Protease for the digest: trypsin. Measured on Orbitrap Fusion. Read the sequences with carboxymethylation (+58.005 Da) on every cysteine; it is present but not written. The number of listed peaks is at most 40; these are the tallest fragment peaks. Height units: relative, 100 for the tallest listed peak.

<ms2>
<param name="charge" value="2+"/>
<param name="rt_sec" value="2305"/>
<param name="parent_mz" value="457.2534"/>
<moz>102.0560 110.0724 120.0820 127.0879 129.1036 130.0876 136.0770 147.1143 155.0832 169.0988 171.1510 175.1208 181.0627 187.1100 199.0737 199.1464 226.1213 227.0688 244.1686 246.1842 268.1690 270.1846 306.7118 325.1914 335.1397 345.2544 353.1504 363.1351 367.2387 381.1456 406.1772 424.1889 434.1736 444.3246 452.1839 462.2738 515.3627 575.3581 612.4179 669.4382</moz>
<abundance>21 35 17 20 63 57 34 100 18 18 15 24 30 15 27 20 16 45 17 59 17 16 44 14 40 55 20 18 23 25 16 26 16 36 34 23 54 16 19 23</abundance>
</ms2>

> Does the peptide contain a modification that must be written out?
No, there is none to report.

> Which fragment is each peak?
102.0560 a1, 127.0879 GP-28 internal, 129.1036 y1-18, 130.0876 y1-17, 147.1143 y1, 155.0832 GP internal, 169.0988 PA internal, 171.1510 VV-28 internal, 199.1464 VV internal, 226.1213 GPA internal, 227.0688 b2-18, 246.1842 y2, 268.1690 PAV internal, 270.1846 AVV internal, 306.7118 y6(2+), 325.1914 GPAV internal, 345.2544 y3, 367.2387 PAVV internal, 381.1456 b4-18, 444.3246 y4, 452.1839 b5-18, 515.3627 y5, 612.4179 y6, 669.4382 y7

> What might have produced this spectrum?
  EDGPAVVVK (99%)

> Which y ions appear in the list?
y1, y2, y3, y4, y5, y6 and y7.

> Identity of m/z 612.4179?
m/z 612.4179 represents y6, namely the last 6 residues (PAVVVK), charge 1+.

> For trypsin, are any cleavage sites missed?
Zero missed sites.

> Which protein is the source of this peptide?
PZP alpha-2-macroglobulin like (PZP, A0A8D0PV72), residues 771 to 779; the same sequence is also encoded elsewhere (other genes: 40).